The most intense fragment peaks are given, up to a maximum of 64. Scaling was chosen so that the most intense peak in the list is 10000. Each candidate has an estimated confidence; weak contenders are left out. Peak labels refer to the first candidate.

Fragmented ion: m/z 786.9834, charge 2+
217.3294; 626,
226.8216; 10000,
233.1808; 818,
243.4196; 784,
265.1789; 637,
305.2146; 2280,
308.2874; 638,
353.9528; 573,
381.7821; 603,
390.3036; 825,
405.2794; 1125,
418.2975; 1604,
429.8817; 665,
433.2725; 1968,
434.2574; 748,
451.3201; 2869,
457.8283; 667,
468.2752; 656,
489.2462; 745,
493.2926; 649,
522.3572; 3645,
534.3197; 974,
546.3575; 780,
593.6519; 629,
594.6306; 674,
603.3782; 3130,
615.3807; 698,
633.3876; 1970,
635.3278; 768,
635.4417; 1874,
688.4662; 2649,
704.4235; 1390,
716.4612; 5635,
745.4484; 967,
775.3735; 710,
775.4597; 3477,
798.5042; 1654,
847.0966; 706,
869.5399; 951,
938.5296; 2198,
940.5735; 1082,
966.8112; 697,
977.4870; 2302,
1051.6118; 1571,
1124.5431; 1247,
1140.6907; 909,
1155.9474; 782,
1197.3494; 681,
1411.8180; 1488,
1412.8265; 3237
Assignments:
* 522.3572 = y2
* 775.4597 = b5
* 451.3201 = y1
* 305.2146 = cleaved tag
* 938.5296 = b6
* 633.3876 = b3
* 433.2725 = b1
* 635.4417 = y3
* 798.5042 = y4
* 1051.6118 = b7
* 704.4235 = b4
* 405.2794 = a1
* 940.5735 = y6
* 534.3197 = b2
* 869.5399 = y5
* 1140.6907 = y8
* 615.3807 = b3-H2O
Best hit: (tmtpro)-QTVAAYIAK(tmtpro)
ID confidence: very high, 99%
Modified residues: a TMTpro tag on the N-terminus and a TMTpro tag on K9
Molecular formula: C60[13C]14H123N13[15N]4O19
Mass error: -0.6 ppm

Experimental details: Digestion: trypsin. Instrument: Orbitrap Fusion Lumos.